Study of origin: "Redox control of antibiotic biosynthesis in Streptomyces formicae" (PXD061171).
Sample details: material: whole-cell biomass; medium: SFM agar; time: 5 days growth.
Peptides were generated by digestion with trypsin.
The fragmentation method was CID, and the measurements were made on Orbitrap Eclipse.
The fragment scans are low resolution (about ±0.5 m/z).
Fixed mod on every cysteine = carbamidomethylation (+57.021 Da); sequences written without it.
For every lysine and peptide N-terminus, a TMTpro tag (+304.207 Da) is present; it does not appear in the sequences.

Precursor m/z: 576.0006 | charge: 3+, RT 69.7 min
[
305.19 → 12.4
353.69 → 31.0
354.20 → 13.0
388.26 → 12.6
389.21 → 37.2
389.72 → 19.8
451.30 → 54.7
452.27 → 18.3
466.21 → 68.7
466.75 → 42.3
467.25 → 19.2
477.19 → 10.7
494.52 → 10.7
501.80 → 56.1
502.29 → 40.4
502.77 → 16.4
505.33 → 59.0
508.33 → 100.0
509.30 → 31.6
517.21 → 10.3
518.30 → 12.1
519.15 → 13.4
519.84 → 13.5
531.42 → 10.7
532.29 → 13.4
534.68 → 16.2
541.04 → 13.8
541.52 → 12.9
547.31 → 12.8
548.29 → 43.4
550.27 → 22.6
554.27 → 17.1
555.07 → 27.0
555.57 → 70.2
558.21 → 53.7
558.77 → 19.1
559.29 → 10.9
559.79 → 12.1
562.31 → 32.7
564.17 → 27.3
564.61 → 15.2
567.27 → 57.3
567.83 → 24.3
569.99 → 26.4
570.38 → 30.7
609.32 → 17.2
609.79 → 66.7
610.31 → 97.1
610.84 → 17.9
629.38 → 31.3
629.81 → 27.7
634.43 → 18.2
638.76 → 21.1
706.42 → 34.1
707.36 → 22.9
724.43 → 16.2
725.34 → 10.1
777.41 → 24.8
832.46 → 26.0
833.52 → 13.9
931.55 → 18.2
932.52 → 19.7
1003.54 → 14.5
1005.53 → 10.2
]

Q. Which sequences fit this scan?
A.
#1 LIADDVADTGK - 0.99

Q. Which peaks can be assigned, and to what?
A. 451.30 y1, 452.27 y1 iso1, 466.21 b6²⁺, 501.80 b7²⁺, 505.33 y7²⁺, 508.33 y2, 509.30 y2 iso1, 531.42 b2, 570.38 precursor-H2O³⁺, 609.32 y3, 610.31 b9²⁺, 629.38 b10-H2O²⁺, 724.43 y4, 832.46 b5, 833.52 b5 iso1, 931.55 b6

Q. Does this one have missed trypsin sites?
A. No.

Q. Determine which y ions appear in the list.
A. y1, y2, y3, y4 and y7.